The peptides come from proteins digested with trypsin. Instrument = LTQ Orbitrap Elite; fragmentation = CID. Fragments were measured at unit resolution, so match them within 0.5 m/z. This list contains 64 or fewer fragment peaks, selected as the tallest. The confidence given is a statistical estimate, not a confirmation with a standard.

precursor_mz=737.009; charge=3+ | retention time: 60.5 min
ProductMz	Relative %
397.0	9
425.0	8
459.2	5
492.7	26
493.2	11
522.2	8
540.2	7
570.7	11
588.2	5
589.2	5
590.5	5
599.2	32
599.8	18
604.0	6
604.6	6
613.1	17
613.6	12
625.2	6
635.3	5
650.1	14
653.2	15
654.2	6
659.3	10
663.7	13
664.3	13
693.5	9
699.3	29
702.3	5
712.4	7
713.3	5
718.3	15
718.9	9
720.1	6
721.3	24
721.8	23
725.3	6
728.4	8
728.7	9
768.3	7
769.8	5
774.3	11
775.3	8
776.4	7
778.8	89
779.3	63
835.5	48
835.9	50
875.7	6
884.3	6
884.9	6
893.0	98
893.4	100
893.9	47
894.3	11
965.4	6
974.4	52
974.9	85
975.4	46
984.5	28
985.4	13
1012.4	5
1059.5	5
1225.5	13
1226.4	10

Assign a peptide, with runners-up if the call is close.
GGFYDLDDEGRPLDAEGQVR
Match probability: 99%
Runners-up: nothing close

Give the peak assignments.
425.0 -> b4; 459.2 -> y4; 492.7 -> y9^2; 522.2 -> b5-H2O; 540.2 -> b5; 570.7 -> y10^2; 588.2 -> y5; 599.2 -> y11^2; 613.1 -> b11^2; 635.3 -> b6-H2O; 650.1 -> y17^3; 653.2 -> b6; 654.2 -> b6 13C; 659.3 -> y6; 663.7 -> y12^2; 699.3 -> y18^3; 718.3 -> b13^2 or y19^3; 721.3 -> y13^2; 768.3 -> b7; 774.3 -> y7; 778.8 -> y14^2; 835.9 -> y15^2; 893.4 -> y16^2; 974.9 -> y17^2; 984.5 -> y9; 985.4 -> y9 13C; 1012.4 -> b9; 1225.5 -> b11; 1226.4 -> b11 13C

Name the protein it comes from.
Mannose-6-phosphate isomerase (A4A59_05380, A0A154I7G5, Rhizobium leguminosarum), residues 43 to 62 (other genes whose proteins hold it: 2).